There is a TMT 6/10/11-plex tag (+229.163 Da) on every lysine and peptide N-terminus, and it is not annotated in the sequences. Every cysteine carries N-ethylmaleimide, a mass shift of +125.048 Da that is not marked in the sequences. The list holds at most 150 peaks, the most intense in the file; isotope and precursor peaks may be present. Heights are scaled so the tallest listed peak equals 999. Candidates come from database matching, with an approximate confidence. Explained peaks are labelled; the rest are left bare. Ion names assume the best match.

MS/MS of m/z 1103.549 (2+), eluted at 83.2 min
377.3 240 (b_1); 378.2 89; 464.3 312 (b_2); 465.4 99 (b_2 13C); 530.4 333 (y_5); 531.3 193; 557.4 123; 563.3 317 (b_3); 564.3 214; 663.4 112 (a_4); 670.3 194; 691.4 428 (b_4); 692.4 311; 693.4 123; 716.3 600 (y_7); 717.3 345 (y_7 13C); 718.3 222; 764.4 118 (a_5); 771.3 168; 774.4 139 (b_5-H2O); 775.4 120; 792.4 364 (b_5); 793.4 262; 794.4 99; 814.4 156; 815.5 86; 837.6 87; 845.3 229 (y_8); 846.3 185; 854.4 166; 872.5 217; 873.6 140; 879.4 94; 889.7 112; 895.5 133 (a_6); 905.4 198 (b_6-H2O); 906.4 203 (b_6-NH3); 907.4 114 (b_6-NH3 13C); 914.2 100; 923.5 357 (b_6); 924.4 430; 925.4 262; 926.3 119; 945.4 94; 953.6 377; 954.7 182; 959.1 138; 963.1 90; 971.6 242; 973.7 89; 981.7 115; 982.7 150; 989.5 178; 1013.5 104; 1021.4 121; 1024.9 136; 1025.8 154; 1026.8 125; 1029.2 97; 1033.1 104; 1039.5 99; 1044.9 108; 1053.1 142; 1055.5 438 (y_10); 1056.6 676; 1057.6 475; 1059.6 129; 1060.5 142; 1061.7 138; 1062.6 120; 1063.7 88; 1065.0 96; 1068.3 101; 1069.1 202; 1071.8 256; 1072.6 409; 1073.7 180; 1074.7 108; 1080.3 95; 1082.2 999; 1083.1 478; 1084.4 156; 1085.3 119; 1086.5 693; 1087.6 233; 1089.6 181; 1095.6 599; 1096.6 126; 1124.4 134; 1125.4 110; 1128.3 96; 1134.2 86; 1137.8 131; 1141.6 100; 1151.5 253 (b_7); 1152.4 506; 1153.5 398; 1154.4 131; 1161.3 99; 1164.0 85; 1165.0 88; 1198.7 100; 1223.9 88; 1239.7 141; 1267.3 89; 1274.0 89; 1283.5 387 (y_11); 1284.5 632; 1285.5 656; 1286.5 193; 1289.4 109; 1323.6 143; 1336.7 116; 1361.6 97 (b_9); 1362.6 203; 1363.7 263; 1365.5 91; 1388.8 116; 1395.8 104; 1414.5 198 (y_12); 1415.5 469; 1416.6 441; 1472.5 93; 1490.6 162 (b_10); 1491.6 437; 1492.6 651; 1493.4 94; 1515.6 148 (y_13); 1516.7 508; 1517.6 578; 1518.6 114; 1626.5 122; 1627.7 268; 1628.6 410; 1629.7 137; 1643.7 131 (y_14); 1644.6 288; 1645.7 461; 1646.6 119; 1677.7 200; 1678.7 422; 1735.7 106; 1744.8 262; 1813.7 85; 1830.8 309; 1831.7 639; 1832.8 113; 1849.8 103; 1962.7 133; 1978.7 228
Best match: FSVQTMCPIEGEGNIAR, 99%
Intensity explained: 19%
Taxon: Mus musculus
Precursor neutral mass: 2205.083 Da

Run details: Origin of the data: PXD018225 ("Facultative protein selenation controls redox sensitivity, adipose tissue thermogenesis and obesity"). The sample was taken from Mus musculus. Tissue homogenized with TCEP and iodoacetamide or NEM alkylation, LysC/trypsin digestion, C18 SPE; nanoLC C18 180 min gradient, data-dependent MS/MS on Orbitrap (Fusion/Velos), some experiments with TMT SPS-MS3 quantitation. Protein cleavage by trypsin. For these measurements the instrument was LTQ Orbitrap Velos and fragmentation was done by CID. The fragment scans are low resolution (about ±0.5 m/z).